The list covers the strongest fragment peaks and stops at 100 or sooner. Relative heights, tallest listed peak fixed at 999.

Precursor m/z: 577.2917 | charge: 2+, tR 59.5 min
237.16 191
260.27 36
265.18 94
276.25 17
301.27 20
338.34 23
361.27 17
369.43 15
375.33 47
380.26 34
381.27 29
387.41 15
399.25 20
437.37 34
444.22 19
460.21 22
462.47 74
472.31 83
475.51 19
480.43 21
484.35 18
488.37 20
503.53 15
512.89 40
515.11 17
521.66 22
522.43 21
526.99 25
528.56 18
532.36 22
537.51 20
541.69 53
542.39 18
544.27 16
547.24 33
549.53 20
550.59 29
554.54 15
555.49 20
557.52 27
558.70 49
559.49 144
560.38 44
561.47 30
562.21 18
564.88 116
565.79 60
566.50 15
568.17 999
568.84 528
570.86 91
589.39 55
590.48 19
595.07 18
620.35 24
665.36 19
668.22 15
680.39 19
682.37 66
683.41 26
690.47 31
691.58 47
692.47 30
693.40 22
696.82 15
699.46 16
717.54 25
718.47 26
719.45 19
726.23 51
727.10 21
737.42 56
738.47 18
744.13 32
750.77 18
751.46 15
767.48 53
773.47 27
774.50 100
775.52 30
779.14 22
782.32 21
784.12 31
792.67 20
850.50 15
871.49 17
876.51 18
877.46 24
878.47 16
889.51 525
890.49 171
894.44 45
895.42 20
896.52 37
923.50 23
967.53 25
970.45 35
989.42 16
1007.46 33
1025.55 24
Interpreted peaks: y(2) +LK = 260.27, y(3) +D = 375.33, y(5) +TL = 589.39, y(6) +Q = 717.54, y(7) +G = 774.50, y(8) +N[Deamidated] = 889.51, b(2) +TY = 265.18, b(3) +N[Deamidated] = 380.26, b(8) = 894.44, b(9) +L = 1007.46, b(5)-H2O = 547.24, b(8)-NH3 = 877.46, a(2) = 237.16, precursor-H2O(2+) = 568.17, y(5) M+1 = 590.48, y(7) M+1 = 775.52, b(8)-NH3 M+1 = 878.47, y(8) M+1 = 890.49, b(8) M+1 = 895.42
Peptide matches: {"TYN[Deamidated]GQTLDLK": "firm, 99%"}
Modified residues: deamidation on N3 | Calculated monoisotopic mass: 1152.5663 Da | Precursor error: +2.2 ppm | Matched intensity: 46% | Cleavages seen: 7 of 9 | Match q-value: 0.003 | Precursor neutral mass: 1152.569 Da

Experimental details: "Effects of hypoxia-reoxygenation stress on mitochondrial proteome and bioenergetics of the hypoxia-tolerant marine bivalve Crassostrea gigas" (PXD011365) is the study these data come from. The specimen is from Magallana gigas. The sample: material: gill mitochondria; extract: phosphoprotein-enriched mitochondrial proteins. The protease here was trypsin. These are CID spectra. Fragment m/z values are accurate only to about 0.5.